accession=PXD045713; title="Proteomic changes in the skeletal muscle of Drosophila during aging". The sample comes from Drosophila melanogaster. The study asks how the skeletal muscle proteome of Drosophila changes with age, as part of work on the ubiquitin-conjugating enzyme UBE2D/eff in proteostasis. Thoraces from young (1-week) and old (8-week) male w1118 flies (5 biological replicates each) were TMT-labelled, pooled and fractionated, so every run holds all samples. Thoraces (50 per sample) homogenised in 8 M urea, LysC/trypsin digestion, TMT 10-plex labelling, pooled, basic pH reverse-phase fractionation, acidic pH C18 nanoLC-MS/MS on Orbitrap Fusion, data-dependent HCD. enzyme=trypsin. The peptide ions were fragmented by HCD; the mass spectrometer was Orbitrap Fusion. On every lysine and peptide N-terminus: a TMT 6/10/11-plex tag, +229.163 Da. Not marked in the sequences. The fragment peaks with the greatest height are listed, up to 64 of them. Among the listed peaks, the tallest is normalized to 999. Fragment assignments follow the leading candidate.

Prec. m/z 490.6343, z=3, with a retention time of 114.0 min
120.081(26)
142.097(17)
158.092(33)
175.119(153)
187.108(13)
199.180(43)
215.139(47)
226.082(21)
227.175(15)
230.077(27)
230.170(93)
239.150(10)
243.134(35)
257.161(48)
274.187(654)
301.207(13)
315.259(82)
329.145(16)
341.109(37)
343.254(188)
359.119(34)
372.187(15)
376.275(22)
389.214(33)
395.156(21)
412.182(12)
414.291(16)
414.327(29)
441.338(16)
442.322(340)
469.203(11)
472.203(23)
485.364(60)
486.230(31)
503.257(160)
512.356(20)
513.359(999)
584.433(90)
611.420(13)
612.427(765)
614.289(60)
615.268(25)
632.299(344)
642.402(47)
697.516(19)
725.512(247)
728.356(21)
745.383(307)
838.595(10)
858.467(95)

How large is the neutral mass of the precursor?
1468.881 Da, obtained as 3 × (m/z − 1.00728).

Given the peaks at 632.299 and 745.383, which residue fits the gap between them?
The gap equals 113.084 and corresponds to leucine or isoleucine (L/I), which has a residue mass of 113.084.

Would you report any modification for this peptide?
No, nothing to report.

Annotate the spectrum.
y1-NH3+ at 158.092, y1+ at 175.119, internal LL-CO at 199.180, internal LE-CO at 215.139, internal LL at 227.175, internal ND at 230.077, tag ion at 230.170, internal LE at 243.134, y2-NH3+ at 257.161, y2+ at 274.187, a1+ at 315.259, internal NDV at 329.145, internal END-H2O at 341.109, b1+ at 343.254, internal END at 359.119, y3-NH3+ at 372.187, y3+ at 389.214, a2+ at 414.327, b2+ at 442.322, internal LEND at 472.203, a3+ at 485.364, y4-NH3+ at 486.230, y4+ at 503.257, b3+ at 513.359, a4+ at 584.433, b4+ at 612.427, y5-H2O+ at 614.289, y5-NH3+ at 615.268, y5+ at 632.299, a5+ at 697.516, b5+ at 725.512, y6-NH3+ at 728.356, y6+ at 745.383, b6+ at 838.595, y7+ at 858.467

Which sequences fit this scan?
IVAVLLENDVR
Match probability: 99%

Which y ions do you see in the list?
y1, y2, y3, y4, y5, y6 and y7.